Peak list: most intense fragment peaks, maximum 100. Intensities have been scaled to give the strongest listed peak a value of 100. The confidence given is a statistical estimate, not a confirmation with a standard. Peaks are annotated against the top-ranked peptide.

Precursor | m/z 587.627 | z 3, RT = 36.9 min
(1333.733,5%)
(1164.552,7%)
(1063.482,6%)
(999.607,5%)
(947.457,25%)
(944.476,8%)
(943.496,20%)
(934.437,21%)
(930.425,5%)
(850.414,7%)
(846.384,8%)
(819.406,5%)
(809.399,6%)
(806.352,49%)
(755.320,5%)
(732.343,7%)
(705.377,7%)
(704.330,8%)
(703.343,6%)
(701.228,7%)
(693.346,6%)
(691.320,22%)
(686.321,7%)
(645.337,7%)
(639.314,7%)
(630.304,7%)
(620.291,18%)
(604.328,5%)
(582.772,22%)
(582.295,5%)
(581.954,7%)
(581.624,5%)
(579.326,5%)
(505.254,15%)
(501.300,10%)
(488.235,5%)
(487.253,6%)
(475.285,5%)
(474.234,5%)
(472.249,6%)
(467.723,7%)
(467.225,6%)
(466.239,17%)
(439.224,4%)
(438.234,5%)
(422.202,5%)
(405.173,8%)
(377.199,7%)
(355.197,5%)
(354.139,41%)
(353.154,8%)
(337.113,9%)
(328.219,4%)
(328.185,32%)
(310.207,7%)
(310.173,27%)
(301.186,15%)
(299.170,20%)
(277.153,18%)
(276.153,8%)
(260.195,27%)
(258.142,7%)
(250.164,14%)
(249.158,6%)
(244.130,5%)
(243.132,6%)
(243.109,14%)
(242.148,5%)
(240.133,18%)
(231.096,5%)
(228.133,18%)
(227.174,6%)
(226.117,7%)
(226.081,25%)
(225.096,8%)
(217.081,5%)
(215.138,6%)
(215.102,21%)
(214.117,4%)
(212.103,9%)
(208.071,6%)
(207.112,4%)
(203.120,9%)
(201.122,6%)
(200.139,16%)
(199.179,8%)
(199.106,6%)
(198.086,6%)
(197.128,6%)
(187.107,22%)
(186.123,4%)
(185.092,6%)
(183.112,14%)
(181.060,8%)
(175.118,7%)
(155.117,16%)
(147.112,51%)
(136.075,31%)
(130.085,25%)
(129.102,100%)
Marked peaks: 147.11 is y1 +K; 276.15 is y2 +E; 377.20 is y3 +T; 505.25 is y4 +Q; 620.29 is y5 +D; 691.32 is y6 +A; 806.35 is y7 +D; 934.44 is y8 +K; 467.72 is y8++; 1063.48 is y9 +E; 1164.55 is y10 +T; 582.77 is y10++; 639.31 is y11++ +L; 243.11 is b2 +QN; 129.10 is y1-H2O; 130.09 is y1-NH3; 258.14 is y2-H2O; 487.25 is y4-H2O; 488.24 is y4-NH3; 244.13 is y4-H2O++; 630.30 is y11-H2O++; 225.10 is b2-H2O; 226.08 is b2-NH3; 353.15 is b3-H2O; 354.14 is b3-NH3; 466.24 is b4-H2O; 467.23 is b4-NH3; 579.33 is b5-H2O; 809.40 is b7-H2O; 581.62 is precursor-H2O+++; 581.95 is precursor-NH3+++; 328.22 is internal-LLT
Best candidate: QNQLLTEKDADQTEK
Assignment confidence: 0.99
Not ruled out: none in contention
Formula: C72H121N21O30 | Monoisotopic mass: 1759.8588 Da | Explained intensity: 45% | Bond coverage: 12 of 14 | Order taken from the database: Q1-N2, Q3-L4

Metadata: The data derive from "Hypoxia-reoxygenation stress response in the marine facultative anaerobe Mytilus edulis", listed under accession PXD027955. The origin of the sample is Mytilus edulis. Experimental condition: material: digestive gland mitochondria; extract: phosphoprotein enrichment; treatment: hypoxia-reoxygenation (10 min anoxia, 15 min reoxygenation). Proteins were proteolysed with trypsin. Acquisition instrument: Q Exactive.